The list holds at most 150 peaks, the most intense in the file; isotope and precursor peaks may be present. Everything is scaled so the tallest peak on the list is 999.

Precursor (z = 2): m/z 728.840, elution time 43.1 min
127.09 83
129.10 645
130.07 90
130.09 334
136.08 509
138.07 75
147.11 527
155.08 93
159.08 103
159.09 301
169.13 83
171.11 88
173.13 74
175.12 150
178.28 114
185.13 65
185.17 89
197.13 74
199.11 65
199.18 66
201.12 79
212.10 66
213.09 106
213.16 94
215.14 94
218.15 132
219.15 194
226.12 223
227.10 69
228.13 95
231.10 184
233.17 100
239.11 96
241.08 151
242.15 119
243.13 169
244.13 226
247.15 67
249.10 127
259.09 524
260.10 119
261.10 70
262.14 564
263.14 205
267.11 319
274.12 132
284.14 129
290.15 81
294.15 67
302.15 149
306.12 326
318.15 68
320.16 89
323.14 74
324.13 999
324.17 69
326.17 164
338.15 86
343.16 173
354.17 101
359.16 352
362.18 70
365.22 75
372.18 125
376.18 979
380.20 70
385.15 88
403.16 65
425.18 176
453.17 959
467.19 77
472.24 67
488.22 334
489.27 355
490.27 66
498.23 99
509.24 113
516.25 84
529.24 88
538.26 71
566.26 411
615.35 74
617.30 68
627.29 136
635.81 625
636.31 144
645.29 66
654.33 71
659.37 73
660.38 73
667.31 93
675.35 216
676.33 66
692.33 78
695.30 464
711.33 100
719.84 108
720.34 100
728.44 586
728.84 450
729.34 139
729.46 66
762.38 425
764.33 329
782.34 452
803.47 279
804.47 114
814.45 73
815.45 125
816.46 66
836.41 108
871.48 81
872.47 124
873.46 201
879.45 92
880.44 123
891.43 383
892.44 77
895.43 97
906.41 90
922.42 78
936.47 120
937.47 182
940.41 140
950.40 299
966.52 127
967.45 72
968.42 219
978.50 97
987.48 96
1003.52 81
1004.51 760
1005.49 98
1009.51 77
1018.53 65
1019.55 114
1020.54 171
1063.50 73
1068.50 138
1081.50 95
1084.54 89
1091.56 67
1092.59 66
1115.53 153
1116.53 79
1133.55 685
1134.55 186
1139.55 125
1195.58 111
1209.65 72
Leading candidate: DAHELESWINDK
P(correct): 99%
PTMs: none; Theoretical neutral mass: 1455.6630 Da; Share of listed intensity explained: 60%; Backbone bonds with an ion: 10 of 11; Stretches of unproven order: D1-A2
Labelled peaks:
324.13	b3
376.18	y3
453.17	b4
1004.51	y8
1133.55	y9
129.10	y1-H2O
635.81	y10++
262.14	y2
147.11	y1
695.30	b6
782.34	b7
728.84	precursor++
762.38	y6
566.26	b5
891.43	y7
489.27	y4
359.16	y3-NH3
130.09	y1-NH3
764.33	b7-H2O
306.12	b3-H2O
267.11	HE internal
159.09	immonium W
950.40	b8-H2O
244.13	y2-H2O
968.42	b8
675.35	y5
1134.55	y9 iso1
425.18	a4
343.16	IND internal
243.13	EL internal
1115.53	y9-H2O
636.31	y10++ iso1
940.41	a8
729.34	precursor++ iso1
627.29	y10-NH3++
274.12	SW internal
249.10	HE-H2O internal
372.18	ELE internal
509.24	HELE internal
159.08	a2
354.17	ELE-H2O internal
239.11	HE-CO internal
987.48	y8-NH3
228.13	IN internal
1081.50	b9
215.14	EL-CO internal
667.31	a6
385.15	ESW-H2O internal
529.24	WIND internal
338.15	AHE internal
516.25	LESW internal
1116.53	y9-H2O iso1
1063.50	b9-H2O
538.26	a5
362.18	HEL-H2O internal
380.20	HEL internal
472.24	y4-NH3
490.27	y4 iso1
403.16	ESW internal

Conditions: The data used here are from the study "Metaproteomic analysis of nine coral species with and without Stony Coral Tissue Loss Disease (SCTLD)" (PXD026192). Sample details: organism: Pseudodiploria strigosa; material: coral nubbin (tissue with skeleton). Digestion: trypsin. Data were collected on Orbitrap Fusion Lumos.